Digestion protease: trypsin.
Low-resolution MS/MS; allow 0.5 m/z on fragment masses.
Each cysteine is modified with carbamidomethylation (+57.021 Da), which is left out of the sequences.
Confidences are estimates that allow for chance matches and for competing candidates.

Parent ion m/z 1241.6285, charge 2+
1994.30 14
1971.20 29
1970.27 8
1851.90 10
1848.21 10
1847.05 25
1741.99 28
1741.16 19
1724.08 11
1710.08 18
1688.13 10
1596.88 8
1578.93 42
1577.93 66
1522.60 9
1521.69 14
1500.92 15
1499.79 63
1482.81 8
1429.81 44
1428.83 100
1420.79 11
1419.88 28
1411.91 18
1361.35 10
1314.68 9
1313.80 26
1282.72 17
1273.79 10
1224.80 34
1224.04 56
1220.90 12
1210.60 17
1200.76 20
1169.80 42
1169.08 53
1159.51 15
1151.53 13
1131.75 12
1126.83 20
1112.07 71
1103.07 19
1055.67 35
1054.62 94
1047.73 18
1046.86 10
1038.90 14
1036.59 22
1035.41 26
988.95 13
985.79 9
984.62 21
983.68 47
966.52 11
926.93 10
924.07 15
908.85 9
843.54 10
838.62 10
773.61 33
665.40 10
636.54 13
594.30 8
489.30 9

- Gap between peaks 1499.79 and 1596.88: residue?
  Here the gap is 97.09, a match for proline (P) with its residue mass of 97.05.

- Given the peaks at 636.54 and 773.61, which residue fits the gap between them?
  Peak-to-peak difference 137.07; matches histidine (H), residue mass 137.06.

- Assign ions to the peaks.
  - 489.30: y4
- 636.54: y5 +F
- 773.61: y6 +H
- 983.68: y8 +PI
- 1054.62: y9 +A
- 1169.80: y10 +D
- 1282.72: y11 +I
- 1419.88: y12 +H
- 1577.93: y14 +GT
- 1035.41: y18++
- 1200.76: b10
- 1313.80: b11 +I
- 1428.83: b12 +D
- 1499.79: b13 +A
- 1596.88: b14 +P
- 1710.08: b15 +I
- 1847.05: b16 +H
- 924.07: b16++
- 1482.81: b13-NH3
- 984.62: y8 iso1
- 1055.67: y9 iso1
- 1314.68: b11 iso1
- 1420.79: y12 iso1
- 1429.81: b12 iso1
- 1500.92: b13 iso1
- 1578.93: y14 iso1
- 1848.21: b16 iso1

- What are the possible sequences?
  WNIVTQYGTHIDAPIHFVENK
Confidence: very high

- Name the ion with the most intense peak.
  The signal at m/z 1428.83 is annotated b12: the first 12 residues (WNIVTQYGTHID), charge 1+.

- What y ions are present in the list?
  y4, y5, y6, y8, y9, y10, y11, y12, y14 and y18.

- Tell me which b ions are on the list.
  b10, b11, b12, b13, b14, b15 and b16.

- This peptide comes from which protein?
  Uncharacterized protein (NWMN_0347, A0A0H3K6W6), residues 56 to 76.